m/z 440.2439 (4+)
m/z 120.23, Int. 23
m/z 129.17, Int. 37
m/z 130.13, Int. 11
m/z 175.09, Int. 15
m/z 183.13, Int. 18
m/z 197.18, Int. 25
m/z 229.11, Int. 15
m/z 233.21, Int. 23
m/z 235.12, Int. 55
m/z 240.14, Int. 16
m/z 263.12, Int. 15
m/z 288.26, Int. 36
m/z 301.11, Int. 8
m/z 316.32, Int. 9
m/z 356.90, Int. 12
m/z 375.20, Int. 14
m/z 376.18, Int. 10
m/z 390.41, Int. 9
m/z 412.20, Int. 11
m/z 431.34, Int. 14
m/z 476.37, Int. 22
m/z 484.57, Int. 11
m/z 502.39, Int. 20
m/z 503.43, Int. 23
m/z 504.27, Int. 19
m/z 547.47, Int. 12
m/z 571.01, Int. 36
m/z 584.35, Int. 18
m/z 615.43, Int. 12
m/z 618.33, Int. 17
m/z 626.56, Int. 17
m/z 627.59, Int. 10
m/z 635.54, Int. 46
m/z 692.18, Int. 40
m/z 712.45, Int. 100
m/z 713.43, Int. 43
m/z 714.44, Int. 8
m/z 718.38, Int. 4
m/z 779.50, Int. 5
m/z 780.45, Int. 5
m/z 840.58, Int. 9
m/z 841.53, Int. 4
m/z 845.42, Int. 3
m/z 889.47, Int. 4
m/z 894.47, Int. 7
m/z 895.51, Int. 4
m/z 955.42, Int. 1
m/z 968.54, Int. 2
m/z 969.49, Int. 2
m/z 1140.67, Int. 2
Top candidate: LDFLEGDQKPLAQRK (prob. 99%)
Modifications: none; Elemental formula: C78H128N22O24; Monoisotopic mass: 1756.9472 Da; Mass error: -0.4 ppm; Explained intensity: 51%; Bond coverage: 10 of 14; From protein: Probable rRNA-processing protein EBP2 (EBNA1BP2, Q99848); Protein positions: 210-224; Residues the ladder does not order: L1-D2, G6-D7, Q13-K15
Labelled peaks: y3+ 431.34, y4+ 502.39, y5+ 615.43, y6+ 712.45, y6++ 356.90, y7+ 840.58, y8+ 968.54, y10+ 1140.67, y10++ 571.01, y11++ 635.54, y12++ 692.18, b2+ 229.11, b5+ 618.33, y1-H2O+ 129.17, y11-H2O++ 626.56, imm. F 120.23, y6+ M+1 713.43, y7+ M+1 841.53

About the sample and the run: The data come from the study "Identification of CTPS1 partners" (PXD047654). The biological source of the sample is Homo sapiens. Digestion enzyme: trypsin. How were the spectra acquired? On Orbitrap Fusion, using HCD. Expect fragment mass errors of up to 0.5 m/z.